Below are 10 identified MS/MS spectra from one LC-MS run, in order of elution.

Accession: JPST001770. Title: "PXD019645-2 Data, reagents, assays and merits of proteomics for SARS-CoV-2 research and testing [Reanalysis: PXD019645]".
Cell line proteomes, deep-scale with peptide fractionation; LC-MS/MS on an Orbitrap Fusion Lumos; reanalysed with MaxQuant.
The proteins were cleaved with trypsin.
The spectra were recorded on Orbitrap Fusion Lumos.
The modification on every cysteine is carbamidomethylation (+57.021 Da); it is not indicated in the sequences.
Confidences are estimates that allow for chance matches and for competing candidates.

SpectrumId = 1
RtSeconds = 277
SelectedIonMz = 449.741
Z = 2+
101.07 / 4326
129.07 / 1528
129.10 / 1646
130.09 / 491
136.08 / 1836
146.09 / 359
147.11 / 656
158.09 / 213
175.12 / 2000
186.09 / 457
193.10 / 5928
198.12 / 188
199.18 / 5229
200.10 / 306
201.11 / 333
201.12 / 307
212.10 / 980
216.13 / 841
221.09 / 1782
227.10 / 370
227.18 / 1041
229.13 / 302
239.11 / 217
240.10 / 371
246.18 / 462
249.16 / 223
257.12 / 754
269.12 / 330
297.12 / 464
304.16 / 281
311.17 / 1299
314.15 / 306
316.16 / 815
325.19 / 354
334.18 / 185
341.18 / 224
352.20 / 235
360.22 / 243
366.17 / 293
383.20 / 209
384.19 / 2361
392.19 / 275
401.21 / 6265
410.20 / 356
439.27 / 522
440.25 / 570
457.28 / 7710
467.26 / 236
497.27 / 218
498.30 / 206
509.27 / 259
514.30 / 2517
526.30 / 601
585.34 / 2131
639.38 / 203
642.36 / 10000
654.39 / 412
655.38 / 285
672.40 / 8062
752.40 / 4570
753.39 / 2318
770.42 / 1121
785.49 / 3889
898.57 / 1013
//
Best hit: GAQGALPER
Confidence: 0.99
Mods: none
Annotation: [(642.36, "y6"), (401.21, "y3"), (752.40, "y7-H2O"), (101.07, "a2"), (514.30, "y4"), (384.19, "y3-NH3"), (753.39, "y7-NH3"), (585.34, "y5"), (175.12, "y1"), (129.07, "b2"), (770.42, "y7"), (257.12, "b3"), (297.12, "b4-NH3"), (186.09, "internal QG"), (240.10, "b3-NH3"), (227.10, "internal PE"), (200.10, "internal AQ"), (314.15, "b4"), (229.13, "a3"), (304.16, "y2"), (497.27, "y4-NH3"), (239.11, "b3-H2O"), (158.09, "y1-NH3"), (383.20, "y3-H2O")]

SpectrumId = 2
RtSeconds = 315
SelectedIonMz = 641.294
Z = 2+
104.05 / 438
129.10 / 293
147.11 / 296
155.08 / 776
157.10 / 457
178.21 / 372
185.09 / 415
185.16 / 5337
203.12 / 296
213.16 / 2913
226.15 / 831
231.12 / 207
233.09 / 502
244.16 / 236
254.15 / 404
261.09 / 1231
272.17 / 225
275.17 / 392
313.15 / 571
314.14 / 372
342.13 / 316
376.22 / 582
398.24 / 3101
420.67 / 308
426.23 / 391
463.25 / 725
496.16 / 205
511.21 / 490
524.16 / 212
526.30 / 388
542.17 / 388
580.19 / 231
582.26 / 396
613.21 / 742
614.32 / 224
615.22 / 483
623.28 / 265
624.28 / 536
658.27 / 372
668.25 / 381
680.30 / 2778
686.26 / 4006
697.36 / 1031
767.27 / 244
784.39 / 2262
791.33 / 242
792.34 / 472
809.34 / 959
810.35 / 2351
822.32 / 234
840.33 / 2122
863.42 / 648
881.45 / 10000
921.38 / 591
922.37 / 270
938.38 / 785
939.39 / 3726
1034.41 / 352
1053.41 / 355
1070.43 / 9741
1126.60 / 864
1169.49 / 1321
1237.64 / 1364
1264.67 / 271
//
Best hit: IVMEEGCSTQK
Confidence: 0.99
Mods: only the fixed ones
Annotation: [(185.16, "a2"), (213.16, "b2"), (680.30, "y6"), (809.34, "y7"), (938.38, "y8"), (463.25, "y4"), (376.22, "y3"), (104.05, "M immonium"), (275.17, "y2"), (147.11, "y1"), (129.10, "y1-H2O"), (623.28, "y5"), (791.33, "y7-H2O")]

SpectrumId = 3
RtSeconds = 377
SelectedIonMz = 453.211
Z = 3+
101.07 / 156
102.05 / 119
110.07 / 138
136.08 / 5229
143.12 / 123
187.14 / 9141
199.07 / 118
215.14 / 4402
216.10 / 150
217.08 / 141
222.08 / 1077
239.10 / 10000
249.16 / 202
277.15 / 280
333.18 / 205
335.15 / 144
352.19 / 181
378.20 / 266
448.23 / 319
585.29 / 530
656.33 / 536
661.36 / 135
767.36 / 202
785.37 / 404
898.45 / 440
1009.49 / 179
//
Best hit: NESELEAHLCR
Confidence: 0.90
Mods: only the fixed ones
Annotation: [(656.33, "y5"), (585.29, "y4"), (898.45, "y7"), (785.37, "y6"), (448.23, "y3"), (767.36, "y6-H2O"), (1009.49, "y8-H2O"), (216.10, "a2"), (335.15, "y2"), (110.07, "H immonium"), (102.05, "E immonium")]

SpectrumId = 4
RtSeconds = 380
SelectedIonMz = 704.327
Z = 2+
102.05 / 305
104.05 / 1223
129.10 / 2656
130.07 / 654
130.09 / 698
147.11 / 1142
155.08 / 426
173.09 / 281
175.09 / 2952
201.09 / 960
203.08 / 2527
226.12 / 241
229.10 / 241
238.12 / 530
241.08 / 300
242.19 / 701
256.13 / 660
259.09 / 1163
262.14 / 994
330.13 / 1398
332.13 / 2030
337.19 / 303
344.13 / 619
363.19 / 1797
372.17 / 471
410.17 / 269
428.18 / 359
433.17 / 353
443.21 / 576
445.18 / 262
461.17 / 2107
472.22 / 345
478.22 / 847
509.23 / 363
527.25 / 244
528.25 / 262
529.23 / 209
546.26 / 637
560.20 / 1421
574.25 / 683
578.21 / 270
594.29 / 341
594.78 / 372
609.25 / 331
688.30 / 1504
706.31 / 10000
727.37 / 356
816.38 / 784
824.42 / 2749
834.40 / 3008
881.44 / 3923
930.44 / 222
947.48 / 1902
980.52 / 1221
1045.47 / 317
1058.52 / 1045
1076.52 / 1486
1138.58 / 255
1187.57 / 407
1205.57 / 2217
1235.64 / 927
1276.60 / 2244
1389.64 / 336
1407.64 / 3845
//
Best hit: MAEELKPMDTDK
Confidence: 0.99
Mods: none
Annotation: [(706.31, "y6"), (1407.64, "parent"), (834.40, "y7"), (175.09, "a2"), (129.10, "y1-H2O"), (203.08, "b2"), (1276.60, "y11"), (1205.57, "y10"), (461.17, "b4"), (332.13, "b3"), (947.48, "y8"), (363.19, "y3"), (688.30, "y6-H2O"), (1076.52, "y9"), (560.20, "internal PMDTD"), (330.13, "internal AEE"), (104.05, "M immonium"), (259.09, "internal EE"), (147.11, "y1"), (1058.52, "y9-H2O"), (262.14, "y2"), (201.09, "internal AE"), (478.22, "y4"), (816.38, "y7-H2O"), (242.19, "internal LK"), (130.09, "y1-NH3"), (574.25, "b5"), (546.26, "a5"), (344.13, "internal PMD"), (443.21, "internal AEEL"), (372.17, "internal EEL"), (1187.57, "y10-H2O"), (433.17, "a4"), (472.22, "internal KPMD"), (594.29, "y10-H2O^2"), (609.25, "y5"), (1045.47, "b9"), (102.05, "E immonium"), (241.08, "internal EE-H2O"), (173.09, "internal AE-CO"), (445.18, "internal PMDT"), (229.10, "internal PM"), (930.44, "b8")]

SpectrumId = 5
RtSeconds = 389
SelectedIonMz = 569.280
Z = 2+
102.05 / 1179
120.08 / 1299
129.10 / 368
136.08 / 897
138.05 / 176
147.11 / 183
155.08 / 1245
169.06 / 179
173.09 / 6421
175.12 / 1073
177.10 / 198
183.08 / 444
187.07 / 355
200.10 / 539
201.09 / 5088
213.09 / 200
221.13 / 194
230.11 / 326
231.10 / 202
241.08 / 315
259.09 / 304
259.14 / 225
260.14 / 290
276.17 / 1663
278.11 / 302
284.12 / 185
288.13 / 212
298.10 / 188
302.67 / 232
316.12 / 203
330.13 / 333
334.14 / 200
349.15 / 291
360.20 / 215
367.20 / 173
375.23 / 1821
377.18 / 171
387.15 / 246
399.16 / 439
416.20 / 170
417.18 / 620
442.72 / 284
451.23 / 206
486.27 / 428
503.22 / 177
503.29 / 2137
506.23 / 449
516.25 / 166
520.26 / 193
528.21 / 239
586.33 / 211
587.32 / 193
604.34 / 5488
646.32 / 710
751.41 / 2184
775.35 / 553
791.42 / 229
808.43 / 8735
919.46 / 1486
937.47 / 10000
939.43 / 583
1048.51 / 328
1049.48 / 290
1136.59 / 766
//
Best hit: AEEGFTQVTR
Confidence: 0.99
Mods: none
Annotation: [(937.47, "y8"), (808.43, "y7"), (173.09, "a2"), (604.34, "y5"), (201.09, "b2"), (751.41, "y6"), (503.29, "y4"), (375.23, "y3"), (276.17, "y2"), (919.46, "y8-H2O"), (120.08, "F immonium"), (102.05, "E immonium"), (175.12, "y1"), (183.08, "b2-H2O"), (486.27, "y4-NH3"), (187.07, "internal EG"), (330.13, "b3"), (1048.51, "y9-H2O"), (230.11, "internal TQ"), (241.08, "internal EE-H2O"), (259.09, "internal EE"), (1049.48, "y9-NH3"), (387.15, "b4"), (302.67, "y5^2"), (259.14, "y2-NH3"), (586.33, "y5-H2O"), (231.10, "internal EE-CO"), (334.14, "internal EGF"), (587.32, "y5-NH3"), (169.06, "internal EG-H2O"), (367.20, "y6-H2O^2"), (377.18, "internal FTQ")]

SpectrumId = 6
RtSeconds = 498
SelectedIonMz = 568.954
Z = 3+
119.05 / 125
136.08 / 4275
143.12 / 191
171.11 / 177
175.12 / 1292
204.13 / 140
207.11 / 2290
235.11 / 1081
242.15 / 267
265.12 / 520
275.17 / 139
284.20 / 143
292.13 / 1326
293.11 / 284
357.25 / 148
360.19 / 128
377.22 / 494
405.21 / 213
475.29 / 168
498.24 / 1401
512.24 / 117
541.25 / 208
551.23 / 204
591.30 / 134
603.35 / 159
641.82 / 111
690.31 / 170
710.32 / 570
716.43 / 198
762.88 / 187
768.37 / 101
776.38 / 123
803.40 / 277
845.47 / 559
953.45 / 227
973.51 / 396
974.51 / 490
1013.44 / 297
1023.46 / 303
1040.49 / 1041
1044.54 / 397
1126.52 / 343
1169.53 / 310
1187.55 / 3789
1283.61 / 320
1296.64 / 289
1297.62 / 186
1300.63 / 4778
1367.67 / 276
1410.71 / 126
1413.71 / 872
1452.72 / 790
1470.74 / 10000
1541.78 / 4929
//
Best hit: YAGLLFSSRPDAHDR
Confidence: 0.99
Mods: none
Annotation: [(1470.74, "y13"), (1541.78, "y14"), (1300.63, "y11"), (136.08, "Y immonium"), (1187.55, "y10"), (207.11, "a2"), (498.24, "y4"), (292.13, "b3"), (175.12, "y1"), (235.11, "b2"), (1040.49, "y9"), (1413.71, "y12"), (1452.72, "y13-H2O"), (710.32, "y6"), (377.22, "a4"), (1283.61, "y11-NH3"), (1023.46, "y9-NH3"), (242.15, "internal AGL"), (953.45, "y8"), (405.21, "b4"), (143.12, "internal GL-CO"), (762.88, "y14-NH3^2"), (171.11, "internal GL"), (284.20, "internal GLL"), (512.24, "y9-NH3^2"), (641.82, "y11-H2O^2")]

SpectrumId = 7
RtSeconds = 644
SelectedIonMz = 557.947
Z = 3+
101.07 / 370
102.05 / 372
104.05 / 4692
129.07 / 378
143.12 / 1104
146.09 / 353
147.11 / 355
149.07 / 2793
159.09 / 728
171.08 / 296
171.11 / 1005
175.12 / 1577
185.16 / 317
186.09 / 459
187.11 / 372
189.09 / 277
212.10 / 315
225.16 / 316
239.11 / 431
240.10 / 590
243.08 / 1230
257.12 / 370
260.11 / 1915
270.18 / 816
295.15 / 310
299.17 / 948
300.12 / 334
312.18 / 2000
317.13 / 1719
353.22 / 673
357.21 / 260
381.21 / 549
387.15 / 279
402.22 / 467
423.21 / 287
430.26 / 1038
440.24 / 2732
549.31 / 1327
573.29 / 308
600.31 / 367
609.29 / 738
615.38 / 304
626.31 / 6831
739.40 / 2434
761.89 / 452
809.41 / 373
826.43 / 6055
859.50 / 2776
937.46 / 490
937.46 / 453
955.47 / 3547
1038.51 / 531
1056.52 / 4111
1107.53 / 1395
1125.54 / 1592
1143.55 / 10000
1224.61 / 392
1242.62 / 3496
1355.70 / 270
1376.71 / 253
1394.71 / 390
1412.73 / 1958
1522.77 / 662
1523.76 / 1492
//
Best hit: MQGLVSTESLWQHR
Confidence: 0.99
Mods: none
Annotation: [(1143.55, "y9"), (626.31, "y4"), (826.43, "y6"), (104.05, "M immonium"), (1056.52, "y8"), (955.47, "y7"), (1242.62, "y10"), (440.24, "y3"), (739.40, "y5"), (312.18, "y2"), (1412.73, "y12"), (260.11, "b2"), (317.13, "b3"), (1125.54, "y9-H2O"), (175.12, "y1"), (1523.76, "y13-NH3"), (243.08, "b2-NH3"), (143.12, "internal GL-CO"), (171.11, "internal GL"), (299.17, "internal QGL"), (270.18, "internal GLV"), (609.29, "y4-NH3"), (159.09, "W immonium"), (1522.77, "y13-H2O"), (1038.51, "y8-H2O"), (186.09, "internal QG"), (937.46, "y7-H2O"), (761.89, "y13-H2O^2"), (1224.61, "y10-H2O"), (1394.71, "y12-H2O"), (809.41, "y6-NH3"), (102.05, "E immonium"), (187.11, "internal VS"), (101.07, "Q immonium"), (295.15, "y2-NH3"), (171.08, "internal ST-H2O"), (423.21, "y3-NH3"), (189.09, "internal ST"), (1355.70, "y11"), (357.21, "internal GLVS")]

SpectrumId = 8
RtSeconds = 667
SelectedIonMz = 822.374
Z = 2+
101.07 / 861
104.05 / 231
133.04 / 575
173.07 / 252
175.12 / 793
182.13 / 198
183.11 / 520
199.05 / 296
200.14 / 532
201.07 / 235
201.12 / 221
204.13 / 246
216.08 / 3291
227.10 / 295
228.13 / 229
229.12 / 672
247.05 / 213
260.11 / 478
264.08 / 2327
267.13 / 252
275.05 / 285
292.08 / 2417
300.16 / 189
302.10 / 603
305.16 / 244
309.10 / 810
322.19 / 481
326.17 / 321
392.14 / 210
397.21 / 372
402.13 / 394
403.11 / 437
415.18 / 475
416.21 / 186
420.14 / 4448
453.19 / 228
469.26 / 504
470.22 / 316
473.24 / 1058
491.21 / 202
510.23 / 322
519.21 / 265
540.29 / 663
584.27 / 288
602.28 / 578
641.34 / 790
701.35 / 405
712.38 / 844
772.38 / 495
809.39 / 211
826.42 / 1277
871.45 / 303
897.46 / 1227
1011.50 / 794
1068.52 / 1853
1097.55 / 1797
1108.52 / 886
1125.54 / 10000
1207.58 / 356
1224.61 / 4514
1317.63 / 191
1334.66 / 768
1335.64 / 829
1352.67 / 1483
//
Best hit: CMQVGGNANATAFFR
Confidence: 0.99
Mods: only the fixed ones
Annotation: [(1125.54, "y11"), (1224.61, "y12"), (420.14, "b3"), (292.08, "b2"), (264.08, "a2"), (1068.52, "y10"), (1352.67, "y13"), (826.42, "y7"), (897.46, "y8"), (1108.52, "y11-NH3"), (101.07, "Q immonium"), (712.38, "y6"), (1335.64, "y13-NH3"), (1011.50, "y9"), (175.12, "y1"), (641.34, "y5"), (1334.66, "y13-H2O"), (540.29, "y4"), (133.04, "a1"), (200.14, "internal QV-CO"), (469.26, "y3"), (322.19, "y2"), (260.11, "internal MQ"), (403.11, "b3-NH3"), (402.13, "b3-H2O"), (1207.58, "y12-NH3"), (519.21, "b4"), (305.16, "y2-NH3"), (104.05, "M immonium"), (228.13, "internal QV"), (809.39, "y7-NH3"), (392.14, "a3"), (491.21, "a4")]

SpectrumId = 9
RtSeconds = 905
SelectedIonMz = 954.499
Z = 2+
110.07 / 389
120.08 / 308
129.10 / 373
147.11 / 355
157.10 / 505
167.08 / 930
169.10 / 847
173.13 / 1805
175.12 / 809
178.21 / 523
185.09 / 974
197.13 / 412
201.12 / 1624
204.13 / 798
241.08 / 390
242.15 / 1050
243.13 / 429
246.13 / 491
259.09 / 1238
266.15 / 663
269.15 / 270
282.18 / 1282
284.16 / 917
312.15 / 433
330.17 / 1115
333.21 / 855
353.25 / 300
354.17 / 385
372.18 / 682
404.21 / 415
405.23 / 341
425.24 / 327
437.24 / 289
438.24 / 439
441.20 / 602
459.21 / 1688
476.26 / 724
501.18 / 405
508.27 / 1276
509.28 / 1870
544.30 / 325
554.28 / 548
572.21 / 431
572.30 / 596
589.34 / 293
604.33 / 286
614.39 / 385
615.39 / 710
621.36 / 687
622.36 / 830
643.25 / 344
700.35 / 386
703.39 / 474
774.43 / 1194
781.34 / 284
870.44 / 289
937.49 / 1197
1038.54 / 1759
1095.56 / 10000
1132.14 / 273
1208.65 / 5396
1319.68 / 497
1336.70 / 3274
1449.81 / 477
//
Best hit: SLEELQIGTYANIAMVR
Confidence: 0.99
Mods: none
Annotation: [(1095.56, "y10"), (1208.65, "y11"), (1336.70, "y12"), (173.13, "a2"), (1038.54, "y9"), (459.21, "b4"), (201.12, "b2"), (259.09, "internal EE"), (937.49, "y8"), (774.43, "y7"), (330.17, "b3"), (242.15, "internal LQ"), (175.12, "y1"), (476.26, "y4"), (372.18, "internal LEE"), (441.20, "b4-H2O"), (572.30, "b5"), (554.28, "b5-H2O"), (1319.68, "y12-NH3"), (1449.81, "y13"), (703.39, "y6"), (312.15, "b3-H2O"), (243.13, "internal LE"), (241.08, "internal EE-H2O"), (700.35, "b6"), (354.17, "internal LEE-H2O"), (405.23, "y3"), (544.30, "a5"), (589.34, "y5"), (870.44, "b8")]

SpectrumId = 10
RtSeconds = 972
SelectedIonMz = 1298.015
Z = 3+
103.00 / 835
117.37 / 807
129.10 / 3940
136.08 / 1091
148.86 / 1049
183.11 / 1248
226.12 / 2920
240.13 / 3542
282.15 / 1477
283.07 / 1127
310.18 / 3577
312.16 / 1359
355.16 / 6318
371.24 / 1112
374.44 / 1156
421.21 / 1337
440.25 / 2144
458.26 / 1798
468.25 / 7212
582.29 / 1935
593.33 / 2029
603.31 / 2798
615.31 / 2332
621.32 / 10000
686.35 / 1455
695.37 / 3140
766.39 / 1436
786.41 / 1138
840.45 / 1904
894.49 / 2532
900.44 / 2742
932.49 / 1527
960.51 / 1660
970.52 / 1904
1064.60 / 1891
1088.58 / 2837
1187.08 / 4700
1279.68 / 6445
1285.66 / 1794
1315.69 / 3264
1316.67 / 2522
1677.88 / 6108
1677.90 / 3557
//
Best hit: VTEKYPELQNLPQELFAVDPTTVSQGLKDEVLYK
Confidence: 0.90
Mods: none
Annotation: [(621.32, "b5"), (468.25, "internal PELQ"), (1279.68, "y11"), (355.16, "internal PQE"), (129.10, "y1-H2O"), (310.18, "y2"), (1677.90, "y15"), (1315.69, "b11"), (695.37, "internal PELQNL"), (226.12, "internal PQ"), (1088.58, "b9"), (603.31, "b5-H2O"), (894.49, "y7"), (615.31, "internal PQELF"), (440.25, "b4-H2O"), (593.33, "a5"), (1064.60, "y9"), (458.26, "b4"), (960.51, "b8"), (686.35, "internal PQELFA"), (766.39, "y6"), (312.16, "b3-H2O"), (421.21, "internal EKY"), (183.11, "b2-H2O"), (136.08, "Y immonium")]